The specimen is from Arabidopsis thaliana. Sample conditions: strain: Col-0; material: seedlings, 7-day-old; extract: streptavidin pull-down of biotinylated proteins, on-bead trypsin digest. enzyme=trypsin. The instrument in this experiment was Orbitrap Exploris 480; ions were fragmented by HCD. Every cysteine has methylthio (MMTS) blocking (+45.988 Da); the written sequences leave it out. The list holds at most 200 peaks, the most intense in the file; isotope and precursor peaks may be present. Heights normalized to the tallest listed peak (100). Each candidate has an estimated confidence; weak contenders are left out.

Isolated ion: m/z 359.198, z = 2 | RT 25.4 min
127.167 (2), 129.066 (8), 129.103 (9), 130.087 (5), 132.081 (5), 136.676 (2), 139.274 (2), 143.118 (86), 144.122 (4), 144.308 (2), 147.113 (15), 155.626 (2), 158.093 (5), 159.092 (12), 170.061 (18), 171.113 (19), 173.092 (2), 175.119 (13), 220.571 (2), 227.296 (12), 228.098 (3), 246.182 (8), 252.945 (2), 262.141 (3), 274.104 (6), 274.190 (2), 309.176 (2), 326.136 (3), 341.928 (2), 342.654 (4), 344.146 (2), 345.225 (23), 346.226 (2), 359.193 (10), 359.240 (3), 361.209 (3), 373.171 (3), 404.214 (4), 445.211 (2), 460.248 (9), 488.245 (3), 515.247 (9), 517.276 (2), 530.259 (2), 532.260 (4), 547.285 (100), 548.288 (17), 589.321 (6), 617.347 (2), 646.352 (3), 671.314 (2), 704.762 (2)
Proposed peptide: AVSDAVR
How sure: high, 99%
Monoisotopic mass: 716.3817 Da
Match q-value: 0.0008
Precursor neutral mass: 716.381 Da
Residues whose order the peaks leave open: none
Fragment matches: 175.119 is y1 +R, 274.190 is y2 +V, 345.225 is y3 +A, 460.248 is y4 +D, 547.285 is y5 +S, 646.352 is y6 +V, 171.113 is b2 +AV, 373.171 is b4 +SD, 158.093 is y1-NH3, 530.259 is y5-NH3, 143.118 is a2, 274.104 is internal SDA, 144.122 is a2 13C, 346.226 is y3 13C, 548.288 is y5 13C